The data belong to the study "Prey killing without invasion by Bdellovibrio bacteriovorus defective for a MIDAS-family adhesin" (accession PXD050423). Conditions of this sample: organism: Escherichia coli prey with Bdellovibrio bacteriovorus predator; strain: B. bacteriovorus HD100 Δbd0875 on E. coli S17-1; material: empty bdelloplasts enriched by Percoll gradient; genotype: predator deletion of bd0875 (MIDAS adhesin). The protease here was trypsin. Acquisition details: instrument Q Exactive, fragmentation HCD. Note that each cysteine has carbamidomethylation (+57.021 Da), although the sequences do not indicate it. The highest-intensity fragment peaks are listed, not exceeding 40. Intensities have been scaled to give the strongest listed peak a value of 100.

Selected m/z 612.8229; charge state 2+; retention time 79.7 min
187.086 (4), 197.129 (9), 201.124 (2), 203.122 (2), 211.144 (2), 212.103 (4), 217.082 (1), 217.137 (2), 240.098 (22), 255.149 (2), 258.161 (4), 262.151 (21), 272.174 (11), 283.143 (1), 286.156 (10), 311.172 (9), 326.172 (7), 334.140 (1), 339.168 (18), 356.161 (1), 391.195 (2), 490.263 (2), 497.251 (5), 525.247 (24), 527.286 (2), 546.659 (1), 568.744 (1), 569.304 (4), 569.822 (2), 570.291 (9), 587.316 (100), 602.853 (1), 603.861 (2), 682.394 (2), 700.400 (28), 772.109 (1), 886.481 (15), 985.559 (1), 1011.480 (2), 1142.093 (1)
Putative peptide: [Gln->pyro-Glu]-QQVWLPVESR [0.99]
PTMs: cyclisation to pyroglutamate on the N-terminus
Formula: C56H85N15O16
Cleavages seen: 7 of 9
Observed mass: 1223.631 Da
Residues whose order the peaks leave open: Q1-Q2, S9-R10
Peak assignments:
y2 +SR 262.15
y3 +E 391.20
y4 +V 490.26
y5 +P 587.32
y6 +L 700.40
y7 +W 886.48
b2 +[Gln->pyro-Glu]-QQ 240.10
b3 +V 339.17
b4 +W 525.25
y5-H2O 569.30
y5-NH3 570.29
y6-H2O 682.39
a2 212.10
a3 311.17
a4 497.25
internal PV 197.13
internal LP 211.14
internal ES 217.08
internal VW-CO 258.16
internal VW 286.16
internal PVE 326.17